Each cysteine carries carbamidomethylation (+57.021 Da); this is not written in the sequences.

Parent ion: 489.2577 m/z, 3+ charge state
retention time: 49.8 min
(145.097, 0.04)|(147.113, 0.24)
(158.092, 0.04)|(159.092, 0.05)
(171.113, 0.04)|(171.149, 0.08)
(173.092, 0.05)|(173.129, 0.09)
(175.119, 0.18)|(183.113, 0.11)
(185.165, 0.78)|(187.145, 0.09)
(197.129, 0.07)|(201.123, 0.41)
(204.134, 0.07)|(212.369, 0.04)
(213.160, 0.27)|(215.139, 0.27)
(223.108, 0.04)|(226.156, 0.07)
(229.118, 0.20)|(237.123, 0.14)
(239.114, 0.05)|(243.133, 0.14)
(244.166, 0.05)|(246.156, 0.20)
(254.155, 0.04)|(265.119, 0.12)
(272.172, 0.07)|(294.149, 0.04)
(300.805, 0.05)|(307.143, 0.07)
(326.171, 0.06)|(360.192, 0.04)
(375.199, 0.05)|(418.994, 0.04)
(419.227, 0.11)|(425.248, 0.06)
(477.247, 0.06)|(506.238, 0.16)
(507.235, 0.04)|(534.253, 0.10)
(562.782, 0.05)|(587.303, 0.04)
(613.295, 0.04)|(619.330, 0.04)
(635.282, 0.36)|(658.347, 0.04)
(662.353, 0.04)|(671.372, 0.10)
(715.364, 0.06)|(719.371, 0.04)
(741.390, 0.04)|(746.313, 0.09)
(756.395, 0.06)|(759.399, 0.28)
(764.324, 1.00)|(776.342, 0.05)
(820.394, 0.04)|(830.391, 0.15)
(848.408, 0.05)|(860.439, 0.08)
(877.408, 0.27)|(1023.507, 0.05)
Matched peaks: 147.113 = y1, 419.227 = y4, 534.253 = y5, 662.353 = y6, 759.399 = y7, 860.439 = y8, 1023.507 = y9, 562.782 = y10^2, 619.330 = y11^2, 229.118 = b2, 173.092 = y3-17^2, 741.390 = y7-18, 587.303 = b11-18^2, 201.123 = a2, 613.295 = internal PKDGSQ
Proposed sequence: VEITYTPKDGSQK 99%
Chemical formula: C64H104N16O23; Error: +3.6 ppm; Backbone bonds with an ion: 9 of 12; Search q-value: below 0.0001; Neutral mass: 1464.751 Da; Order not shown by the fragments: V1-E2, G10-Q12
Probably co-isolated: RPWFAGDK, charge 2, m/z 488.75; its peaks: 658.347 = b5, 715.364 = b6, 820.394 = y7, 830.391 = b7

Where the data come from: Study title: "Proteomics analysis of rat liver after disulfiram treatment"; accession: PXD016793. Origin (species): Rattus norvegicus. The sample: strain: Sprague-Dawley; material: liver; treatment: none (standard diet alone); dose: 0 mg/kg body weight; medium: standard diet; time: 12 weeks. Proteins were proteolysed with trypsin. The mass spectrometer used was Q Exactive, with HCD as the fragmentation method.